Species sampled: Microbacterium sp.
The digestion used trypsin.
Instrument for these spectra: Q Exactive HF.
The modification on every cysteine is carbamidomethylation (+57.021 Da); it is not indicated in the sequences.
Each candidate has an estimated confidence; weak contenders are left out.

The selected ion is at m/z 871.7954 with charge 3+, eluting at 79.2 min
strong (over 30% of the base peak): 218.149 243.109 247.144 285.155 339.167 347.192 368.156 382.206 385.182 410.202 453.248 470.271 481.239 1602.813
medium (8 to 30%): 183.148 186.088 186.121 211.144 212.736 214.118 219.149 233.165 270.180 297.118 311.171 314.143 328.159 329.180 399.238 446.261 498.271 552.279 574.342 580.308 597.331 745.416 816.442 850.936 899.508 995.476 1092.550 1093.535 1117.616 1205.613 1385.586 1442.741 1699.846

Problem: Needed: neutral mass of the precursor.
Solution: Applying (m/z − 1.00728) × 3 yields 2612.364 Da.

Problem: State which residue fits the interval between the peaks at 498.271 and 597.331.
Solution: The peaks are 99.060 apart, matching valine (V) with residue mass 99.068.

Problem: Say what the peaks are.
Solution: 218.149 = y(2); 347.192 = y(3); 446.261 = y(4); 745.416 = y(7); 816.442 = y(8); 1092.550 = y(10); 1205.613 = y(11); 1602.813 = y(15); 1699.846 = y(16); 214.118 = b(3); 328.159 = b(4); 385.182 = b(5); 498.271 = b(6); 597.331 = b(7); 329.180 = y(3)-18; 368.156 = b(5)-17; 481.239 = b(6)-17; 580.308 = b(7)-17; 186.121 = a(3); 470.271 = a(6); 186.088 = AN internal; 219.149 = VF-28 internal; 243.109 = ANG internal; 247.144 = VF internal; 270.180 = GIV internal; 285.155 = NGI internal; 314.143 = AANG internal; 339.167 = GPPS internal

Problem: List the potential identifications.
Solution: AAANGIVFIGPPSNVLEM[+15.9949]AGNKVEAK
Confidence: 0.99

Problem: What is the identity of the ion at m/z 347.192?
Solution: mz=347.192; ion=y(3); description=the last 3 residues (EAK), charge 1+